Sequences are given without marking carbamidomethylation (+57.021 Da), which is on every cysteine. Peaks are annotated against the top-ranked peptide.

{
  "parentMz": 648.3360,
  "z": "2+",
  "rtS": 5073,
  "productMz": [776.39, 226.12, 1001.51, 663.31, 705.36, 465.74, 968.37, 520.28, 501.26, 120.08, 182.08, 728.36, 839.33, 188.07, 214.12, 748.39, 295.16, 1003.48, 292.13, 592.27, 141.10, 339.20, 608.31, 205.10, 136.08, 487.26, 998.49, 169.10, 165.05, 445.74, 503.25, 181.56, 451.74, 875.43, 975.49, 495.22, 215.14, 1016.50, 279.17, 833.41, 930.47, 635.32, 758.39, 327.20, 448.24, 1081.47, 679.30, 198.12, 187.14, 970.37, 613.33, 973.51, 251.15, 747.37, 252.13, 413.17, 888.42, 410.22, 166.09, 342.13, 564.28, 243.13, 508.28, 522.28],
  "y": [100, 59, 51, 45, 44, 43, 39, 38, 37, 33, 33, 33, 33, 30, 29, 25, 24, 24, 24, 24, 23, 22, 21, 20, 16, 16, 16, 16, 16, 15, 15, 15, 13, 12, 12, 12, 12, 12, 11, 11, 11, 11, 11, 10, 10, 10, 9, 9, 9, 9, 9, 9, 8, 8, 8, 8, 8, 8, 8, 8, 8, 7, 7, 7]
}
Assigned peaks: 182.08 = y1+ +Y; 295.16 = y2+ +I; 520.28 = y4+ +PQ; 169.10 = b2+ +AP; 413.17 = b4+ +ED; 663.31 = b6+ +IH; 776.39 = b7+ +I; 1001.51 = b9+ +PQ; 501.26 = b9++; 503.25 = y4-NH3+; 758.39 = b7-H2O+; 141.10 = a2+; 635.32 = a6+; 748.39 = a7+; 973.51 = a9+; 339.20 = int. IPQ; 342.13 = int. PED; 495.22 = int. EDIH; 592.27 = int. PEDIH; 705.36 = int. PEDIHI; 136.08 = imm. Y
Shortlist:
- APEDIHIPQIY: almost certain
Modified residues: none
Molecular formula: C60H90N14O18
Mass error: +1.3 ppm
Bond coverage: 6 of 10
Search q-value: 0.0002
Protein: Succinyl-CoA:3-ketoacid coenzyme A transferase 1, mitochondrial (OXCT1, P55809)
Organism: Homo sapiens
Precursor neutral mass: 1294.657 Da
Order taken from the database: A1-P2, E3-D4, I5-H6, P8-Q9

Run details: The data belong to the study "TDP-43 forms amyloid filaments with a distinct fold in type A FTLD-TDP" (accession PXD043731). In terms of species, the sample is from Homo sapiens. Digestion: chymotrypsin. These are HCD spectra acquired on Orbitrap Eclipse.